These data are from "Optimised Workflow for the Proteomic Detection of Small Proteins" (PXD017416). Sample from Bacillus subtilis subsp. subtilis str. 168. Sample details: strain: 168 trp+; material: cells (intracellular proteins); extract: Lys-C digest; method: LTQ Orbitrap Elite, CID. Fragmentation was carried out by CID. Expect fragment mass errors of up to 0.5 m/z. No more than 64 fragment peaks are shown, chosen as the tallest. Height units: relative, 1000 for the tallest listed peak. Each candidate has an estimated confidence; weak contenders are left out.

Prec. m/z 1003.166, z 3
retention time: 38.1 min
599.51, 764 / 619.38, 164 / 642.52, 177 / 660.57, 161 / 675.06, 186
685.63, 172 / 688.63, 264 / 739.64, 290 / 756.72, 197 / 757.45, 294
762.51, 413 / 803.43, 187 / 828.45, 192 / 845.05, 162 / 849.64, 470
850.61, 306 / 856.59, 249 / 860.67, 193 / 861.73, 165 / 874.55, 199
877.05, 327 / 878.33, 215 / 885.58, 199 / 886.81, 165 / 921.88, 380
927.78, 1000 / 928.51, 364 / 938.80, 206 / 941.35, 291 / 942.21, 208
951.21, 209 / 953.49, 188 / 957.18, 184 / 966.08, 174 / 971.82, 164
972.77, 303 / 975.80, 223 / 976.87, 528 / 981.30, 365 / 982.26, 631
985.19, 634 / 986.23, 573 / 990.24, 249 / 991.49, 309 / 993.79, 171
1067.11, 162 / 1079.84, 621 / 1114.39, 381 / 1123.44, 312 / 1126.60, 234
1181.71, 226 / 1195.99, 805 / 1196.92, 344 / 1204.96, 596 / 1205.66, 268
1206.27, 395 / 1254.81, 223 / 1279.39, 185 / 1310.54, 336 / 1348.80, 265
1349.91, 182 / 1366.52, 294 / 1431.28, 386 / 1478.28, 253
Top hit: LIHSSSRPDELIEQM(+15.99)Q(+0.98)NYSYPILEK 0.70; else LIHSSSRPDELIEQ(+0.98)M(+15.99)QNYSYPILEK 0.20
Too few site-determining ions to place the modification firmly.
Source protein: LOG family protein YvdD (yvdD, O06986); Location: 162-186; Taxon: Bacillus subtilis; Measured neutral mass: 3006.476 Da
Peak assignments for the first candidate:
y5: 599.51
b12 2+: 675.06
b13 2+: 739.64
y6: 762.51
b14 2+: 803.43
y7: 849.64
y7 isotope: 850.61
b8-H2O: 860.67
b15 2+: 877.05
b9: 993.79
y18 2+: 1114.39
b19 2+: 1123.44
y9: 1126.60
b20 2+: 1204.96
y21 2+: 1279.39
b22 2+: 1310.54
b12: 1348.80
b12 isotope: 1349.91
b24 2+: 1431.28